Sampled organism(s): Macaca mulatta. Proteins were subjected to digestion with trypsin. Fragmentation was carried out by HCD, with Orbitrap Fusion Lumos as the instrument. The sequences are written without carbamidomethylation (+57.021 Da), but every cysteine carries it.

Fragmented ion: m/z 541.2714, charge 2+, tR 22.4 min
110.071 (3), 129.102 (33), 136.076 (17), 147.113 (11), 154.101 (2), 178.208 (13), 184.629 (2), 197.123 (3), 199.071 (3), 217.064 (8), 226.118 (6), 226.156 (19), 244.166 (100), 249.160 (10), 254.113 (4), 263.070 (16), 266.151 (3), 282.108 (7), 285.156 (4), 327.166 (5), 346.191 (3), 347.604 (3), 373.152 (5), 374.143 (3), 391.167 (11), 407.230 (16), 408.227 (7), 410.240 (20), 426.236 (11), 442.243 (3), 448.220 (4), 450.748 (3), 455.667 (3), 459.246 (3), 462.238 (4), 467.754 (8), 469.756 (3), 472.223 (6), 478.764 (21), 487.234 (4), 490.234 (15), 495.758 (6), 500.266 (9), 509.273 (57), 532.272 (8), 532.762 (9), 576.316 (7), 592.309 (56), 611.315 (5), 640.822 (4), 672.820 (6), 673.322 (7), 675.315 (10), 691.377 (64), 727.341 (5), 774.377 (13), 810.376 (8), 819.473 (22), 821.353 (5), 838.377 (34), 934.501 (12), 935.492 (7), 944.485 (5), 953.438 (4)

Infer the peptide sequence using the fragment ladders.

Since the precursor at m/z 541.2714 has charge 2+, its neutral mass is 1080.528 Da.

With water plus a proton (19.018) as the starting point, the y ladder from the C-terminus reads:
y1 147.113: +128.095 = K
y2 244.166: +97.053 = P
y3 407.230: +163.064 = Y
y5 592.309: +185.079 = a gap that may be A + N, or G + Q (this step gives no order)
y6 691.377: +99.068 = V
y7 819.473: +128.096 = K
y8 934.501: +115.028 = D
Step from the last y ion to MH+: 147.03 = M(+15.99)

b series read N-terminus first; origin at a proton (1.007):
b2 263.070: +262.063 = a gap that may be D + M(+15.99), or M + M (this step gives no order)
b3 391.167: +128.097 = K
b4 490.234: +99.067 = V
b6 675.315: +185.081 = a gap that may be A + N, or G + Q (this step gives no order)
b7 838.377: +163.062 = Y
From: last b ion; to: whole peptide (MH+ - H2O); difference: 225.15 = a gap that may be K + P (this step gives no order)

What the steps support is M[Oxidation]DKV(185.081 Da)YPK; they leave the rest open.

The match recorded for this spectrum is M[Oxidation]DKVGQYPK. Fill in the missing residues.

185.081 Da is GQ, whose residues add up to 185.080.
Calculated mass 1080.527 Da; observed 1080.528 Da.

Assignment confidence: very strong
Fragment ions: 244.166 [y(2)], 691.377 [y(6)], 509.273 [p-CH4SO++], 592.309 [y(5)], 838.377 [b(7)], 129.102 [y(1)-H2O], 819.473 [y(7)], 410.240 [y(7)++], 226.156 [y(2)-H2O], 136.076 [Imm-Y], 407.230 [y(3)], 263.070 [b(2)], 490.234 [b(4)], 774.377 [b(7)-CH4SO], 934.501 [y(8)], 426.236 [b(4)-CH4SO], 147.113 [y(1)], 391.167 [b(3)], 675.315 [b(6)], 532.762 [p-NH3++], 467.754 [y(8)++], 532.272 [p-H2O++], 472.223 [b(4)-H2O], 327.166 [b(3)-CH4SO], 821.353 [b(7)-NH3], 373.152 [b(3)-H2O], 611.315 [b(6)-CH4SO], 462.238 [a(4)], 448.220 [internal-VGQY], 285.156 [internal-VGQ], 199.071 [b(2)-CH4SO], 346.191 [y(6)++]